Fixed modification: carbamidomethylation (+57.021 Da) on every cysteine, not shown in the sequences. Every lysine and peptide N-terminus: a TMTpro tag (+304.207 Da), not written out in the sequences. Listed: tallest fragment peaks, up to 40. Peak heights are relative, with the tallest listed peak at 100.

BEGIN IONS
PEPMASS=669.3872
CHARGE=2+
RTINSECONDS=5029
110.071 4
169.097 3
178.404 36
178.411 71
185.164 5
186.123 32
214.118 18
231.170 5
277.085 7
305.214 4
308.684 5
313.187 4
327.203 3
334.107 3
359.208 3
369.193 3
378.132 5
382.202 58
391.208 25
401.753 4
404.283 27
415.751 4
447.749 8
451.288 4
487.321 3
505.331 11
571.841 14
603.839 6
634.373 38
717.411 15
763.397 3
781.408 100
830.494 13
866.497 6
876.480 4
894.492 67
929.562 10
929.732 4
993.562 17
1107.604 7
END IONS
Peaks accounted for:
int. VN-CO: 186.123
int. VN: 214.118
y_2: 231.170
int. EM(+15.99): 277.085
cleaved tag: 305.214
int. VNV: 313.187
y_3-H2O: 327.203
int. TEM(+15.99): 378.132
b_1: 404.283
b_2-H2O: 487.321
b_2: 505.331
b_3: 634.373
b_4-CH4SO: 717.411
b_4-H2O: 763.397
b_4: 781.408
b_5-CH4SO: 830.494
a_5: 866.497
b_5-H2O: 876.480
b_5: 894.492
b_6-CH4SO: 929.562
b_6: 993.562
b_7: 1107.604
Candidates, best first:
1. VTEM(+15.99)LVNVL (99%)
Modified residues: oxidation on M4; Calculated monoisotopic mass: 1336.7597 Da; Cleavages seen: 7 of 8; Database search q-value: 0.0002; Measured neutral mass: 1336.760 Da; Termini: one end was not made by the enzyme; Order not fixed by the main ion series: V8-L9

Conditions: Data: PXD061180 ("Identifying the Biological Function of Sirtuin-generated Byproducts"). Derived from Homo sapiens. The sample: strain: HCT116; material: cell lysate; extract: soluble fraction after 48-58 °C heat gradient; multiplexed treatments: water control, O-acetyl-ADP-ribose, ADP-ribose, nicotinamide, NAD, AMP (1 mM each). The digesting enzyme was trypsin. The mass spectrometer used was Orbitrap Fusion Lumos, with HCD as the fragmentation method.